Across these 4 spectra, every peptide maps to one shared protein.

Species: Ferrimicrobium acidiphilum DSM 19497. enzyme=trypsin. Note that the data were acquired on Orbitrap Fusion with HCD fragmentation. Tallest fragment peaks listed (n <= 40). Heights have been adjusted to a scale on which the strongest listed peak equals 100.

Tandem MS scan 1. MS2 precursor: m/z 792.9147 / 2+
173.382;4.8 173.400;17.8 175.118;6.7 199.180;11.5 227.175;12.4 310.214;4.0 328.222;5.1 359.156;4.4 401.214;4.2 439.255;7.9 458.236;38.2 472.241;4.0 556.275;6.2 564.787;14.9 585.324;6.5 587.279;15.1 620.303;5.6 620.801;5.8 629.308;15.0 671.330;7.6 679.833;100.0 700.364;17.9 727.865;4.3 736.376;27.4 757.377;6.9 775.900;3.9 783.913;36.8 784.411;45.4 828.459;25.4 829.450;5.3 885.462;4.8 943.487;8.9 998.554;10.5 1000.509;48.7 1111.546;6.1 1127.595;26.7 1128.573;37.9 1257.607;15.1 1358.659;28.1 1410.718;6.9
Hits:
#1 LLTEQGDKLEGPER (99%)
Peak assignments:
173.382;4.8[?] 173.400;17.8[?] 175.118;6.7[y1+] 199.180;11.5[a2+] 227.175;12.4[b2+] 310.214;4.0[b3-H2O+] 328.222;5.1[b3+] 359.156;4.4[internal-TEQ] 401.214;4.2[y3+] 439.255;7.9[b4-H2O+] 458.236;38.2[y4+] 472.241;4.0[y8++] 556.275;6.2[y10-NH3++] 564.787;14.9[y10++] 585.324;6.5[b5+] 587.279;15.1[y5+] 620.303;5.6[y11-H2O++] 620.801;5.8[y11-NH3++] 629.308;15.0[y11++] 671.330;7.6[?] 679.833;100.0[y12++] 700.364;17.9[y6+] 727.865;4.3[y13-NH3++] 736.376;27.4[y13++] 757.377;6.9[b7+] 775.900;3.9[?] 783.913;36.8[prec-H2O++] 784.411;45.4[prec-NH3++] 828.459;25.4[y7+] 829.450;5.3[?] 885.462;4.8[b8+] 943.487;8.9[y8+] 998.554;10.5[b9+] 1000.509;48.7[y9+] 1111.546;6.1[y10-NH3+] 1127.595;26.7[b10+] 1128.573;37.9[y10+] 1257.607;15.1[y11+] 1358.659;28.1[y12+] 1410.718;6.9[b13+]

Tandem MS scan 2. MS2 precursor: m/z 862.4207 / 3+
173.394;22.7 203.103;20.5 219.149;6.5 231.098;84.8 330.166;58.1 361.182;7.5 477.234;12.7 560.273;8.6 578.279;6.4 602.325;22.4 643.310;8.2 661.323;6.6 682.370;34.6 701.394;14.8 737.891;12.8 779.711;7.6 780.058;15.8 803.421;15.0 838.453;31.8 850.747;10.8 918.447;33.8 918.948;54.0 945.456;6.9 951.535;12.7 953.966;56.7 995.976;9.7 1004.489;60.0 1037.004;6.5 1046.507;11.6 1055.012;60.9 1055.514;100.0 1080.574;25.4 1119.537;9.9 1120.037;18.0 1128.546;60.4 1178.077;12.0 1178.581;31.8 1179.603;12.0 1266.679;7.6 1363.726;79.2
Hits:
#1 TEVFTTADDNQPSVEIHVLQGER (99%)
Peak assignments:
173.394;22.7[?] 203.103;20.5[a2+] 219.149;6.5[?] 231.098;84.8[b2+] 330.166;58.1[b3+] 361.182;7.5[y3+] 477.234;12.7[b4+] 560.273;8.6[b5-H2O+] 578.279;6.4[b5+] 602.325;22.4[y5+] 643.310;8.2[?] 661.323;6.6[b6-H2O+] 682.370;34.6[y12++] 701.394;14.8[y6+] 737.891;12.8[y13-NH3++] 779.711;7.6[?] 780.058;15.8[?] 803.421;15.0[y14++] 838.453;31.8[y7+] 850.747;10.8[?] 918.447;33.8[y16++] 918.948;54.0[y16++ 13C] 945.456;6.9[y17-NH3++] 951.535;12.7[y8+] 953.966;56.7[y17++] 995.976;9.7[y18-NH3++] 1004.489;60.0[y18++] 1037.004;6.5[?] 1046.507;11.6[y19-NH3++] 1055.012;60.9[y19++] 1055.514;100.0[y19++ 13C] 1080.574;25.4[y9+] 1119.537;9.9[y20-H2O++] 1120.037;18.0[y20-NH3++] 1128.546;60.4[y20++] 1178.077;12.0[y21++] 1178.581;31.8[y21++ 13C] 1179.603;12.0[?] 1266.679;7.6[y11+] 1363.726;79.2[y12+]

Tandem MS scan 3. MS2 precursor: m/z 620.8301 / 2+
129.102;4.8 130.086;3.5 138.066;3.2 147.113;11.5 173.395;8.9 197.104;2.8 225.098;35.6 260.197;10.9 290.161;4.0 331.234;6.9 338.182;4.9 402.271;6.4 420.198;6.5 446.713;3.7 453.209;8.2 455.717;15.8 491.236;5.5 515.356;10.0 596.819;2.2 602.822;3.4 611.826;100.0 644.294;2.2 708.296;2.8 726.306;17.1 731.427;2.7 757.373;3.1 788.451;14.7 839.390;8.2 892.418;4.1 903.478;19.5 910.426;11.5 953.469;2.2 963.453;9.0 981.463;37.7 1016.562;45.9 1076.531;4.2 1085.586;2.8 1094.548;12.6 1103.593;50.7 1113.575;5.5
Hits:
#1 HSLDGTDIAAIK (99%)
Peak assignments:
129.102;4.8[y1-H2O+] 130.086;3.5[y1-NH3+] 138.066;3.2[?] 147.113;11.5[y1+] 173.395;8.9[?] 197.104;2.8[a2+] 225.098;35.6[b2+] 260.197;10.9[y2+] 290.161;4.0[?] 331.234;6.9[y3+] 338.182;4.9[b3+] 402.271;6.4[y4+] 420.198;6.5[b8++] 446.713;3.7[b9-H2O++] 453.209;8.2[b4+] 455.717;15.8[b9++] 491.236;5.5[b10++] 515.356;10.0[y5+] 596.819;2.2[?] 602.822;3.4[?] 611.826;100.0[prec-H2O++] 644.294;2.2[?] 708.296;2.8[b7-H2O+] 726.306;17.1[b7+] 731.427;2.7[y7+] 757.373;3.1[?] 788.451;14.7[y8+] 839.390;8.2[b8+] 892.418;4.1[b9-H2O+] 903.478;19.5[y9+] 910.426;11.5[b9+] 953.469;2.2[a10+] 963.453;9.0[b10-H2O+] 981.463;37.7[b10+] 1016.562;45.9[y10+] 1076.531;4.2[b11-H2O+] 1085.586;2.8[y11-H2O+] 1094.548;12.6[b11+] 1103.593;50.7[y11+] 1113.575;5.5[?]

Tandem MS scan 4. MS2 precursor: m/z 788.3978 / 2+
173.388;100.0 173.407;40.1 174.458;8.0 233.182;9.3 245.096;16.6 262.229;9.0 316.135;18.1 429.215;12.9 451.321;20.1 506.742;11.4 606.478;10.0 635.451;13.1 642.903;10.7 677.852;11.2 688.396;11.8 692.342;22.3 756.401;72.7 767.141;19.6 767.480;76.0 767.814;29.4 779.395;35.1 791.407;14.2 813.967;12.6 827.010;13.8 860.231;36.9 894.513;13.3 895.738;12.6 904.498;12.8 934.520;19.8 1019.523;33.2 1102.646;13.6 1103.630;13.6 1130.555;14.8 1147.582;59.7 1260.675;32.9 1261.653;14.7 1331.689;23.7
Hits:
#1 M[Oxidation]PAIQDLVQQMTGK (99%)
Peak assignments:
173.388;100.0[?] 173.407;40.1[?] 174.458;8.0[?] 233.182;9.3[?] 245.096;16.6[b2+] 262.229;9.0[?] 316.135;18.1[b3+] 429.215;12.9[b4+] 451.321;20.1[?] 506.742;11.4[?] 606.478;10.0[?] 635.451;13.1[?] 642.903;10.7[?] 677.852;11.2[?] 688.396;11.8[?] 692.342;22.3[y6+] 756.401;72.7[prec-CH4SO++] 767.141;19.6[?] 767.480;76.0[?] 767.814;29.4[?] 779.395;35.1[prec-H2O++] 791.407;14.2[y7+] 813.967;12.6[?] 827.010;13.8[?] 860.231;36.9[?] 894.513;13.3[?] 895.738;12.6[?] 904.498;12.8[y8+] 934.520;19.8[?] 1019.523;33.2[y9+] 1102.646;13.6[?] 1103.630;13.6[?] 1130.555;14.8[y10-NH3+] 1147.582;59.7[y10+] 1260.675;32.9[y11+] 1261.653;14.7[?] 1331.689;23.7[y12+]

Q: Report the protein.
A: Chaperone protein DnaK (dnaK, A0A0D8FY77).

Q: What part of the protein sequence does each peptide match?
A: MPAIQDLVQQMTGK (318-331), TEVFTTADDNQPSVEIHVLQGER (395-417), LLTEQGDKLEGPER (521-534), HSLDGTDIAAIK (546-557).

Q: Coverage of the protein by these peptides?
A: Covered residues: 63/618 (10%).